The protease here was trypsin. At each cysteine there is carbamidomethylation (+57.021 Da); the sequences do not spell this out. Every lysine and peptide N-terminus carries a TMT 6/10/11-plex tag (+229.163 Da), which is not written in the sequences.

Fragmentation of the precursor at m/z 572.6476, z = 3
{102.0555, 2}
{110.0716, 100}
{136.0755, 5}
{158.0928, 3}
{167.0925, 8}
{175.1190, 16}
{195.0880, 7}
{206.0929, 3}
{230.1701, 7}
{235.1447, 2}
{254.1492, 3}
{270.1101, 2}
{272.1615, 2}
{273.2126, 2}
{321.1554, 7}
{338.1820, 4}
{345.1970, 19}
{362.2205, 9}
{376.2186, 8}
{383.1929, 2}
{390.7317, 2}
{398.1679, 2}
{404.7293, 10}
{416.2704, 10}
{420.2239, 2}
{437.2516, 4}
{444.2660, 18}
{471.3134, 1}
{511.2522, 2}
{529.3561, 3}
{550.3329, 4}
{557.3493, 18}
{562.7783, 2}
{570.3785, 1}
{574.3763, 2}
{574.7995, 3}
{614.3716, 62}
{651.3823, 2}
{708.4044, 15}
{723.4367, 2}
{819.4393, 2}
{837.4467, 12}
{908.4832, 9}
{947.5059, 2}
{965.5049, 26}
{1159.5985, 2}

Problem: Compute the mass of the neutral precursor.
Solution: The calculation (m/z − 1.00728) × 3 returns 1714.921 Da.

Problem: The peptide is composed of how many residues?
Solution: Number of residues: 14.

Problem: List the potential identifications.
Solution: DVLGHGAEGTIVYR (very high)

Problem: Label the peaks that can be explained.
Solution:
102.0555 → imm. E
110.0716 → imm. H
136.0755 → imm. Y
158.0928 → y_1-NH3
167.0925 → internal-GH-CO
175.1190 → y_1
195.0880 → internal-GH
230.1701 → intact tag
254.1492 → internal-GTI-H2O
272.1615 → internal-GTI
321.1554 → y_2-NH3
338.1820 → y_2
345.1970 → b_1
376.2186 → b_5++
404.7293 → b_6++
416.2704 → a_2
420.2239 → y_3-NH3
437.2516 → y_3
444.2660 → b_2
529.3561 → a_3
550.3329 → y_4
557.3493 → b_3
574.7995 → b_10-H2O++
614.3716 → b_4
651.3823 → y_5
708.4044 → y_6
819.4393 → y_7-H2O
837.4467 → y_7
908.4832 → y_8
965.5049 → y_9

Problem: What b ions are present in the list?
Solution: b1, b2, b3, b4, b5 and b6.

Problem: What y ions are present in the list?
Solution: y1, y2, y3, y4, y5, y6, y7, y8 and y9.